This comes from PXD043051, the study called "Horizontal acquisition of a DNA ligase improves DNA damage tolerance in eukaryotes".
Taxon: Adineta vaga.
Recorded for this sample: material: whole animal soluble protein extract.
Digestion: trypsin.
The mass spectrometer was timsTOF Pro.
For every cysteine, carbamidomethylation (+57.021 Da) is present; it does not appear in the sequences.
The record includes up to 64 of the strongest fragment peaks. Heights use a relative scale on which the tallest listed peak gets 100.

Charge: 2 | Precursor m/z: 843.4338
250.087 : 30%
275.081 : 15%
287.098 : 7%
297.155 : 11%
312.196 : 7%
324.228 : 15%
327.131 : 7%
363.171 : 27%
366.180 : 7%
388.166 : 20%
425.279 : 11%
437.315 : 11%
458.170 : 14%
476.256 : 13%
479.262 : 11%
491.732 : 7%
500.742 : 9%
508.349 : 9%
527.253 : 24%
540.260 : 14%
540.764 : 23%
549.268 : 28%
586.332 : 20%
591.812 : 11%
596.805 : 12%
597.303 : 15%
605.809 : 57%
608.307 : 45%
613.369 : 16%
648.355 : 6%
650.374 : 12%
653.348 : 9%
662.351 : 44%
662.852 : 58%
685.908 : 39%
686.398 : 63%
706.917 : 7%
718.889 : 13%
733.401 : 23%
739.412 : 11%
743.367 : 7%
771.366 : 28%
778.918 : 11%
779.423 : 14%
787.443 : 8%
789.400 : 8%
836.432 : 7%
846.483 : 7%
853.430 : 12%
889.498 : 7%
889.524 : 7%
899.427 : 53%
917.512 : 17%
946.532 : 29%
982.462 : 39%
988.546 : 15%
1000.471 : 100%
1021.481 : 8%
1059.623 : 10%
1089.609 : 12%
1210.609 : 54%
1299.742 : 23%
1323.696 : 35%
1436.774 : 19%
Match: DLHIEYQTPLLIAC (confidence 99%)
Modified residues: only the fixed ones; Precursor mass error: +2.1 ppm; Bonds covered: 10 of 13; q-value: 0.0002; Neutral mass: 1684.853 Da; Stretches of unproven order: D1-H3, A13-C14
Peak annotations:
  250.087 y2
  363.171 y3
  476.256 y4
  686.398 y6
  787.443 y7
  366.180 b3
  479.262 b4
  608.307 b5
  771.366 b6
  899.427 b7
  1000.471 b8
  500.742 b8^2
  549.268 b9^2
  1210.609 b10
  605.809 b10^2
  1323.696 b11
  662.351 b11^2
  1436.774 b12
  718.889 b12^2
  982.462 b8-18
  491.732 b8-18^2
  540.260 b9-18^2
  540.764 b9-17^2
  596.805 b10-18^2
  597.303 b10-17^2
  653.348 b11-18^2
  324.228 int. PLL
  425.279 int. TPLL
  437.315 int. PLLI
  508.349 int. PLLIA
  662.852 b11^2 M+1